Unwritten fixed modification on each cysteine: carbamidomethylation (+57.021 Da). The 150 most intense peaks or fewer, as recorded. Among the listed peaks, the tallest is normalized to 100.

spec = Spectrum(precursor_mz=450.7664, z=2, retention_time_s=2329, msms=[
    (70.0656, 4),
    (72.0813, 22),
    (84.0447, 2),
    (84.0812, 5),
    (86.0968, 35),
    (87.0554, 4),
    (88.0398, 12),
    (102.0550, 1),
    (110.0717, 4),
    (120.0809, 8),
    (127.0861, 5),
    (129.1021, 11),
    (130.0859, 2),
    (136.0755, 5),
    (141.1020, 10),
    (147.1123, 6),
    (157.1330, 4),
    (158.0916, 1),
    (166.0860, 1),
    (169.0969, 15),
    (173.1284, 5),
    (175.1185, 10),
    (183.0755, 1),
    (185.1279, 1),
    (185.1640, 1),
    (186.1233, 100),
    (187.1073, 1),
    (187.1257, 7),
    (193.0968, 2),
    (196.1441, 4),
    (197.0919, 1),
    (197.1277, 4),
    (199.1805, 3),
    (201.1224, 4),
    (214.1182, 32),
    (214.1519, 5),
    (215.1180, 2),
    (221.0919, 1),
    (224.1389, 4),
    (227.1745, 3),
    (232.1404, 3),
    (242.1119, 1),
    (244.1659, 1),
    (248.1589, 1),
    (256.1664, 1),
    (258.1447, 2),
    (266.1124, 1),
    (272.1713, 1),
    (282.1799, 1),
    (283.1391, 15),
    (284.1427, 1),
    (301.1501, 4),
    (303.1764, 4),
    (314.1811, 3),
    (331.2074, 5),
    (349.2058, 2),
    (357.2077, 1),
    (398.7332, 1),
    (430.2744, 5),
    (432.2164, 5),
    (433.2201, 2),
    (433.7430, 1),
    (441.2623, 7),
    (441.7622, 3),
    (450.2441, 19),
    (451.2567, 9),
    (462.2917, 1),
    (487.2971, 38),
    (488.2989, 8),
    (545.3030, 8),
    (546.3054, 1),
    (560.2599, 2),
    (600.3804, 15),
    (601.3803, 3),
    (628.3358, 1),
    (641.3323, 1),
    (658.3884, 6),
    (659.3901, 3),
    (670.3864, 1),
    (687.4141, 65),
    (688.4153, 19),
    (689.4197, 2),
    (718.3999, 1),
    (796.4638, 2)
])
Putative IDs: {"NVSIGVVGR": 0.99}
Protein: Proteasome subunit alpha type (100118637, A0A7M7GCB5)
Protein positions: 209-217
Neutral mass: 899.518 Da
Order not fixed by the main ion series: N1-V2
Peaks accounted for: 175.12 (y1), 232.14 (y2), 331.21 (y3), 430.27 (y4), 487.30 (y5), 600.38 (y6), 687.41 (y7), 214.12 (b2), 301.15 (b3), 158.09 (y1-NH3), 314.18 (y3-NH3), 670.39 (y7-NH3), 197.09 (b2-NH3), 283.14 (b3-H2O), 87.06 (a1), 186.12 (a2), 169.10 (internal VS-H2O), 173.13 (internal SI-CO), 187.11 (internal VS), 201.12 (internal SI), 256.17 (internal GVV), 258.14 (internal SIG), 72.08 (immonium V), 86.10 (immonium L/I), 187.13 (a2+i), 284.14 (b3-H2O+i), 488.30 (y5+i), 601.38 (y6+i), 688.42 (y7+i), 689.42 (y7+2i)

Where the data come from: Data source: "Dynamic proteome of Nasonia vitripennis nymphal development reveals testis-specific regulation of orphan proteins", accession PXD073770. Source species: Nasonia vitripennis. Enzymatic digestion was performed using trypsin. Acquired on Q Exactive HF.